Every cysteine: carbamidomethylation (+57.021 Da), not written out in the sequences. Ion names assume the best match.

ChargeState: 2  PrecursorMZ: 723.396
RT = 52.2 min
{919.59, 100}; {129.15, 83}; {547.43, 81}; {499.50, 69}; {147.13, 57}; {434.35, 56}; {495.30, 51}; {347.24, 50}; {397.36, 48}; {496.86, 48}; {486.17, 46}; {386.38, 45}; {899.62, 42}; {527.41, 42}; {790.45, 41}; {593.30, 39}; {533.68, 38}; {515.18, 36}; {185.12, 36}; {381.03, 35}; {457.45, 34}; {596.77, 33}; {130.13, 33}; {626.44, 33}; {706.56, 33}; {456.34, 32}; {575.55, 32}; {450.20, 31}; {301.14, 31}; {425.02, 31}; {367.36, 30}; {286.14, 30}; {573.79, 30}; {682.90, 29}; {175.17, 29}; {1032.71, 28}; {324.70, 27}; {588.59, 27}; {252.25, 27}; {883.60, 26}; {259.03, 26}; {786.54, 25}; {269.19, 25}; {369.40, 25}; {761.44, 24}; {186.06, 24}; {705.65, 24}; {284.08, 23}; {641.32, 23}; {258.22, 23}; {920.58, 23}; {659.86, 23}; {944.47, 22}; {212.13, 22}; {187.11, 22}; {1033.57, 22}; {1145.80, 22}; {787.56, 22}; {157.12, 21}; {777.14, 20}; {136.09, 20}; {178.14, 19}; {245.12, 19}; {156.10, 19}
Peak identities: 129.15 y(1)-H2O; 147.13 y(1); 301.14 b(3); 347.24 y(3); 367.36 y(7)²⁺; 434.35 y(4); 527.41 b(5); 547.43 y(5); 899.62 b(9); 919.59 y(9); 920.58 y(9)+i; 1032.71 y(10); 1033.57 y(10)+i; 1145.80 y(11)
Proposed peptides:
  KGDIIGEADISSLK, very high
PTMs: none
Chemical formula: C62H108N16O23
Calculated mass: 1444.7773 Da
Share of listed intensity explained: 31%
Cleavages seen: 8 of 13
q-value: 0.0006
Stretches of unproven order: K1-D3, G6-E7, A8-D9, S12-L13

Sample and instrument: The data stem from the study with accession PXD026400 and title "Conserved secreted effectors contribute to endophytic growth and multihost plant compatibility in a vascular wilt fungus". Organism of origin: Fusarium oxysporum f. sp. lycopersici 4287. Apoplastic fluid or culture filtrate concentrated on 3 kDa cutoff Amicon columns, separated by SDS-PAGE, gel pieces excised and in-gel trypsin digested; LC-MS/MS on LTQ Orbitrap Elite. Conditions of this sample: strain: 4287; extract: secreted proteins, 3 kDa cutoff concentrate, in-gel trypsin digest. The digestion used trypsin. MS instrument: LTQ Orbitrap Elite. Low-resolution MS/MS; allow 0.5 m/z on fragment masses.